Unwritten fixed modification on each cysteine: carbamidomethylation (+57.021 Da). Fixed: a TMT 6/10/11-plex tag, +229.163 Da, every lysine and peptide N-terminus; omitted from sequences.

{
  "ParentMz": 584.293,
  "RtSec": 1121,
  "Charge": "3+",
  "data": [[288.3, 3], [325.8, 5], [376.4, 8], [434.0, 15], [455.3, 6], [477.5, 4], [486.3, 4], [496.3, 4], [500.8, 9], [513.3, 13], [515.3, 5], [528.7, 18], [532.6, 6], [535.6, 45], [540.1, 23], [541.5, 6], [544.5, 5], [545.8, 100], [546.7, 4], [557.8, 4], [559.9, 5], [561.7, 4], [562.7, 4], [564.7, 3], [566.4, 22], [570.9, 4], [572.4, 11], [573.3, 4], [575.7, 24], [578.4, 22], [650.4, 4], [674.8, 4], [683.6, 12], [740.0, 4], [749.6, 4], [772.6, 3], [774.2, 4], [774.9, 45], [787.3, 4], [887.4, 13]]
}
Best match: GILHTDSQS(ph)QSLR
Confidence: 65%
Runners-up: GILHTDSQSQS(ph)LR 15%; GILHTDS(ph)QSQSLR 15%
The peaks do not settle the modification site.
Protein: Tyrosine-protein phosphatase non-receptor type 14 (PTPN14, Q15678)
Location: 455-467
Measured neutral mass: 1749.857 Da
Peak labels (first sequence): y2 (288.3), y8²⁺ (500.8), b3 (513.3), b4 (650.4), b4²⁺ (325.8), b5²⁺ (376.4), b6²⁺ (434.0), b7²⁺ (477.5), b8²⁺ (541.5), y4-NH3 (486.3), y5-H3PO4 (572.4), y7-H3PO4 (787.3), y10-H3PO4²⁺ (570.9), b9-H3PO4²⁺ (575.7), b11-H3PO4²⁺ (683.6), b12-H3PO4²⁺ (740.0), parent-H2O³⁺ (578.4), y5-H3PO4 13C (573.3)

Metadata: Biological source: Homo sapiens. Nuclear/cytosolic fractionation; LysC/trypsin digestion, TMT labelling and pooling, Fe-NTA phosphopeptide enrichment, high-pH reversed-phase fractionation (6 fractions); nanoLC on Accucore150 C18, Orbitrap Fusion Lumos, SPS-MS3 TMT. Experimental condition: strain: HEK293T; material: cells; extract: phosphopeptide enrichment (Fe-NTA); fraction: 5. Digestion was done with trypsin. Instrument used: Orbitrap Fusion Lumos. Fragmentation used: CID. The fragment scans are low resolution (about ±0.5 m/z).